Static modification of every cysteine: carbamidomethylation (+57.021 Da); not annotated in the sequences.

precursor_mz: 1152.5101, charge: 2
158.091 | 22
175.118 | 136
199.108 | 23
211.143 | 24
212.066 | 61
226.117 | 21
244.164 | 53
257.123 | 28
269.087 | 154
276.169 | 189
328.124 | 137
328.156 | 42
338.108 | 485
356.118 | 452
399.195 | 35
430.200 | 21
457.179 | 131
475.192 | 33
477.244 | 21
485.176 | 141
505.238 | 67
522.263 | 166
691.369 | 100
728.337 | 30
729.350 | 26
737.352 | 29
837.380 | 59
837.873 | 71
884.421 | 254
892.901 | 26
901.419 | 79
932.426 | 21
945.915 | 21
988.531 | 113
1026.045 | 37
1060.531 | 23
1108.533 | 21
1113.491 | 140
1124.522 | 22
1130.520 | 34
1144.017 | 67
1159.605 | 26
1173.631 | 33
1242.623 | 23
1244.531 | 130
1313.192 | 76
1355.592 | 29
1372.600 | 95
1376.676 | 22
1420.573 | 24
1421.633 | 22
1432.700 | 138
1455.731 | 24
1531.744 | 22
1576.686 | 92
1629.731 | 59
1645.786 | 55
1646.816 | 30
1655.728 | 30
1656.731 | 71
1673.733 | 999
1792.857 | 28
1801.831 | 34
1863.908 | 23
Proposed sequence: GN(-nh3)GGSFKPGFQMGGDFNTPSYR, probability 70%
Neutral mass: 2303.006 Da
Fragment matches: {"y1-17": 158.091, "y1": 175.118, "int(TP)": 199.108, "b3": 212.066, "b4": 269.087, "int(FK)": 276.169, "a5": 328.124, "b5-18": 338.108, "b5": 356.118, "b6-18": 485.176, "y4-17": 505.238, "y4": 522.263, "b8": 728.337, "y6": 737.352, "y15^2": 837.380, "y7": 884.421, "y16-17^2": 892.901, "y16^2": 901.419, "b10": 932.426, "y10": 1113.491, "y11": 1244.531, "y12": 1372.600, "b15": 1420.573, "y14": 1576.686, "y15-18": 1655.728, "y15-17": 1656.731, "y15": 1673.733, "y16": 1801.831}

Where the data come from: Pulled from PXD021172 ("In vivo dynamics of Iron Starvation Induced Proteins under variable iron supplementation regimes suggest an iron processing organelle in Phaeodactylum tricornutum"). The material is from Phaeodactylum tricornutum. The proteins were cleaved with trypsin. Instrument for these spectra: Q Exactive Plus.